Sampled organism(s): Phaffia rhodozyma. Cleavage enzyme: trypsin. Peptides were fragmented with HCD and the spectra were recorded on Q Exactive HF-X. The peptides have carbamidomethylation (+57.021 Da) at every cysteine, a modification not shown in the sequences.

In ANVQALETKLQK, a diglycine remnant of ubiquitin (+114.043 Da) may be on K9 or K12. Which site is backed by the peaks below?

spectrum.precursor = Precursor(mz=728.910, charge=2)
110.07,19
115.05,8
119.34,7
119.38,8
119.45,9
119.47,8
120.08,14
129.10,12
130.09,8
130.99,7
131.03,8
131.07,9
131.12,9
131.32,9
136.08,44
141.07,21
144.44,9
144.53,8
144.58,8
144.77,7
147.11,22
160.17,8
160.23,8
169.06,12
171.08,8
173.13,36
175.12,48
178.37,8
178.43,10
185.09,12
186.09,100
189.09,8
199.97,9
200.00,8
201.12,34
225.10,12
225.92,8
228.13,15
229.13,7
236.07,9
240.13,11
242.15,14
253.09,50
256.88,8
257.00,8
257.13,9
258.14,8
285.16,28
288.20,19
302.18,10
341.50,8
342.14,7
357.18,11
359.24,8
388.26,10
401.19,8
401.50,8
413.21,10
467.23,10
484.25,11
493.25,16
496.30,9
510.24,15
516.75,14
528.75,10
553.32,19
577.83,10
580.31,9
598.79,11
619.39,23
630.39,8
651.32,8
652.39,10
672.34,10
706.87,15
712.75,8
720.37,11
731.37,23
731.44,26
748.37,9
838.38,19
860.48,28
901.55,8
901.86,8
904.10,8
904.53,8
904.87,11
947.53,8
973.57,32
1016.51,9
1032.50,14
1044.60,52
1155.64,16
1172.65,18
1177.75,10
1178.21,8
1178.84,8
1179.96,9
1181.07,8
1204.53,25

site: K9 | peptide: ANVQALETK[+114.0429]LQK. K9 accounts for y1 at 147.11 and y3 at 388.26, which K12 cannot do.

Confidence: 0.99
Marked peaks: b2 at 186.09; y8 at 1044.60; y7 at 973.57; y6 at 860.48; b3 at 285.16; y5 at 731.44; y1 at 147.11; y9 at 1172.65; y9-NH3 at 1155.64; b2-NH3 at 169.06; y1-H2O at 129.10; b5 at 484.25; y9-H2O^2 at 577.83; y3 at 388.26; b4 at 413.21; b5-NH3 at 467.23; b6-NH3 at 580.31; y4 at 630.39; y2-NH3 at 258.14; y1-NH3 at 130.09